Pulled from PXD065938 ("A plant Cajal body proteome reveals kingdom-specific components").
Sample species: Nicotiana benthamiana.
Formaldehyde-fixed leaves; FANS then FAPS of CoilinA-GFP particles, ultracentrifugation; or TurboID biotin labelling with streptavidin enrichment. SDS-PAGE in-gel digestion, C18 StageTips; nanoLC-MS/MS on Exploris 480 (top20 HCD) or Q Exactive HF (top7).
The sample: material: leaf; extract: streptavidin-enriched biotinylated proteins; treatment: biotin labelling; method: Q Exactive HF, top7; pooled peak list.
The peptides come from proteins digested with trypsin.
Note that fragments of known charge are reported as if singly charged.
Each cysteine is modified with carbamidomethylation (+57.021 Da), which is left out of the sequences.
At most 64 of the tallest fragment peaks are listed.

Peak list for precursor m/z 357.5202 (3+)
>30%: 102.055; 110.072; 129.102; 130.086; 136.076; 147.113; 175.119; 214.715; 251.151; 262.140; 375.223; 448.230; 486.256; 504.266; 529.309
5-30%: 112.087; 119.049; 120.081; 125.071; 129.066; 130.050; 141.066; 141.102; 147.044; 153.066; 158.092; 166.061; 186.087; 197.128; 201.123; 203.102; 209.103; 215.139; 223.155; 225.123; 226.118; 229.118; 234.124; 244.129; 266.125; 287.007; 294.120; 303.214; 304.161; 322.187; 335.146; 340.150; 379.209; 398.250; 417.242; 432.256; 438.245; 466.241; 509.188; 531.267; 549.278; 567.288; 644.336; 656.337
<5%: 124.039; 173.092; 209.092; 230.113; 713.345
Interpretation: LHAGSTEIDK (very high)
Chemical formula: C45H75N13O17
Calculated mass: 1069.5404 Da
Precursor mass error: -1.5 ppm
Bonds covered: 8 of 9
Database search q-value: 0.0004
Neutral mass: 1069.539 Da
Peak identities:
immonium E	102.055
immonium H	110.072
int(AG)	129.066
y1-H2O	129.102
y1-NH3	130.086
y1	147.113
int(ID-CO)	201.123
int(HA)	209.103
a2	223.155
int(ID)	229.118
y2-H2O	244.129
b2	251.151
y2	262.140
int(HAG)	266.125
b3	322.187
y3	375.223
b4	379.209
a5	438.245
b5-H2O	448.230
b5	466.241
y4-H2O	486.256
y4	504.266
b6-H2O	549.278
b6	567.288